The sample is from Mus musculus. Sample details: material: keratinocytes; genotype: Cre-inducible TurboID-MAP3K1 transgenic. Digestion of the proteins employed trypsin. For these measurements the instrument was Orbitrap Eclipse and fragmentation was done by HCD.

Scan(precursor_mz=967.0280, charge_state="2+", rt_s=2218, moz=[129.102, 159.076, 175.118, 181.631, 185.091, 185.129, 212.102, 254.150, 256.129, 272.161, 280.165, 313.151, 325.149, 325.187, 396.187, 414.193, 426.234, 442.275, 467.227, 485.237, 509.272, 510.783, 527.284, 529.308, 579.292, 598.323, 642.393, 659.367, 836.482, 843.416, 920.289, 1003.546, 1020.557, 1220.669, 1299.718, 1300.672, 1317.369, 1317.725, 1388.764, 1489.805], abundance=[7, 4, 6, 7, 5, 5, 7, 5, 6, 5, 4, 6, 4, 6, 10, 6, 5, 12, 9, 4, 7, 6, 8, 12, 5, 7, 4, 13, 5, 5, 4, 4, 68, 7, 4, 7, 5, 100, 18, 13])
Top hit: IASATTAPSIPSH[+57.0215]LSPGLR [75%]
Peak identities: 175.118: y_1 | 442.275: y_4 | 529.308: y_5 | 642.393: y_6 | 1020.557: y_9 | 510.783: y_9(2+) | 1220.669: y_11 | 1317.725: y_12 | 659.367: y_12(2+) | 1388.764: y_13 | 1489.805: y_14 | 185.129: b_2 | 272.161: b_3 | 1299.718: y_12-18 | 254.150: b_3-18 | 325.187: b_4-18 | 426.234: b_5-18 | 527.284: b_6-18 | 598.323: b_7-18 | 159.076: internal-AS | 185.091: internal-PS | 256.129: internal-APS | 579.292: internal-PSH[+57.0215]LS